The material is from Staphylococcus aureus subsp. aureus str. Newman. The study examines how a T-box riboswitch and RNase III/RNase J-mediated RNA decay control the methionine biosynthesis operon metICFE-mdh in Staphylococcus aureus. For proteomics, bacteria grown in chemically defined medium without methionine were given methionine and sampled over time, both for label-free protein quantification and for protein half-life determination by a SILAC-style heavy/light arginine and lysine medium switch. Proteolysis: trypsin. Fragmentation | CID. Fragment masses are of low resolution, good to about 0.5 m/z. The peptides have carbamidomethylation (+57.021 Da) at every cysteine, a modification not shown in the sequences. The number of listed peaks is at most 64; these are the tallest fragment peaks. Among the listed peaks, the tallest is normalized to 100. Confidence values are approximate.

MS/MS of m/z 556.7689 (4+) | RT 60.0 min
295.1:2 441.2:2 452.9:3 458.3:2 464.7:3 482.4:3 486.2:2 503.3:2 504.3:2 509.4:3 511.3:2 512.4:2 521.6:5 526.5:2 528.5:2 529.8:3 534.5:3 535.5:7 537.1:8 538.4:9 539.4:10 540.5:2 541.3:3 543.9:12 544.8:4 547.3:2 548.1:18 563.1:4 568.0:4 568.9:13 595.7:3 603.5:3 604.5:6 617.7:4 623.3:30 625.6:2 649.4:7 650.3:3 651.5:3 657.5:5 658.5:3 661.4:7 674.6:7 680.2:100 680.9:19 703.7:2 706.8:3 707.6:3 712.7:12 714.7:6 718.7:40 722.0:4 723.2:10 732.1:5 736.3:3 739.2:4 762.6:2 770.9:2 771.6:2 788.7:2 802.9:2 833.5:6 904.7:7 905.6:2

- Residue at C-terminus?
  K (lysine).

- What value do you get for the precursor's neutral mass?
  It is 2223.046 Da, since (m/z − 1.00728) × 4 gives that value.

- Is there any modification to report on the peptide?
  No, none.

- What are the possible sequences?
  ADGNYVQAHNHIAALNEQMK
Estimated confidence: 0.99

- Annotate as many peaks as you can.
  680.2 = y_18+++ | 718.7 = y_19+++ | 623.3 = y_16+++ | 568.9 = y_15+++ or y_10-H2O++ | 712.7 = y_19-H2O+++ | 723.2 = b_14-H2O++ | 535.5 = y_4 | 904.7 = y_8 | 762.6 = y_6 | 905.6 = y_8 M+1

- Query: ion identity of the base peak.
  The peak at m/z 680.2 belongs to y_18+++, i.e. the last 18 residues (GNYVQAHNHIAALNEQMK), charge 3+.

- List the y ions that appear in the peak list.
  y4, y6, y8, y16, y18 and y19.